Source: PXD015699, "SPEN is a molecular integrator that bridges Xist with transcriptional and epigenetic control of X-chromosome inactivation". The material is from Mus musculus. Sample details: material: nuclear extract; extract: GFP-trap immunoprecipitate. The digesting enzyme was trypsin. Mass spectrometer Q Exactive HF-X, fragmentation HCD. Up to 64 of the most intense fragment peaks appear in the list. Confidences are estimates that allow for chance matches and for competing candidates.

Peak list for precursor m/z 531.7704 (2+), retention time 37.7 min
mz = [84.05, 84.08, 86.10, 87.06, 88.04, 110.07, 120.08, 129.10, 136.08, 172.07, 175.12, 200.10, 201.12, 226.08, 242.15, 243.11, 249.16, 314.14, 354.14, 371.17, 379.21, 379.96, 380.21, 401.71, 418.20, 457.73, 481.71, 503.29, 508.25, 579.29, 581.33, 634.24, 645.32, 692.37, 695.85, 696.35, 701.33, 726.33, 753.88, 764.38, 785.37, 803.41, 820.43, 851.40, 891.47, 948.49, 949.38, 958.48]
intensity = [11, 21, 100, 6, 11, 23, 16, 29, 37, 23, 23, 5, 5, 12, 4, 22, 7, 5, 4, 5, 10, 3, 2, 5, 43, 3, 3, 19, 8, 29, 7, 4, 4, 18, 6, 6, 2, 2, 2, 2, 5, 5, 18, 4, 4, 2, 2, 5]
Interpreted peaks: 175.12 y1, 379.21 y3, 508.25 y4, 579.29 y5, 692.37 y6, 820.43 y7, 891.47 y8, 948.49 y9, 172.07 b2, 243.11 b3, 371.17 b4, 803.41 y7-NH3, 401.71 y7-H2O²⁺, 226.08 b3-NH3, 354.14 b4-NH3, 87.06 a1, 200.10 int. AQ, 242.15 int. QI, 84.05 Imm-E-H2O, 86.10 Imm-L/I, 120.08 Imm-F
Candidates:
1. NGAQIAEGFR (confident)
Mods: none | Elemental formula: C45H71N15O15 | Error: +0.8 ppm | Share of listed intensity explained: 56% | Cleavages seen: 8 of 9 | Protein: RNA-binding protein 34 (Rbm34, Q8C5L7) | Taxon: Mus musculus | Measured neutral mass: 1061.526 Da | Order taken from the database: G8-F9